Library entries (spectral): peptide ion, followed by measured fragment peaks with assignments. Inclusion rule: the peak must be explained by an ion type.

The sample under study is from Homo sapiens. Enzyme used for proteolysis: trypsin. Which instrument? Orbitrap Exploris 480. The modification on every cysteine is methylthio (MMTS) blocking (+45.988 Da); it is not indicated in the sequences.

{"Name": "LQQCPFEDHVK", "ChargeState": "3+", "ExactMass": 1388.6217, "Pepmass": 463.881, "moz": [101.071,110.071,120.081,130.086,147.113,242.149,246.182,383.239,436.221,498.267,627.306,774.383,871.433], "I": [18.1,25.6,90.5,21.4,27.7,34.0,24.8,30.6,81.8,22.9,66.7,46.7,100.0], "ann": ["Q immonium","H immonium","F immonium","y(1)-NH3","y(1)","b(2)","y(2)","y(3)","y(7)^2","y(4)","y(5)","y(6)","y(7)"]}
Confidence in the match: near certain, 99%

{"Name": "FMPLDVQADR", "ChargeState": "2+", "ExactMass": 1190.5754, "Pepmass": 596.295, "moz": [120.081,175.119,183.149,211.144,251.123,326.172,457.243,489.246,588.312,703.336,816.415,913.477], "I": [16.3,15.9,30.8,12.9,35.0,12.2,70.4,7.0,26.4,84.1,35.1,100.0], "ann": ["F immonium","y(1)","internal PL-CO","internal PL","a(2)","internal PLD","y(8)^2","b(4)","y(5)","b(6)","y(7)","y(8)"]}
Confidence in the match: near certain, 99%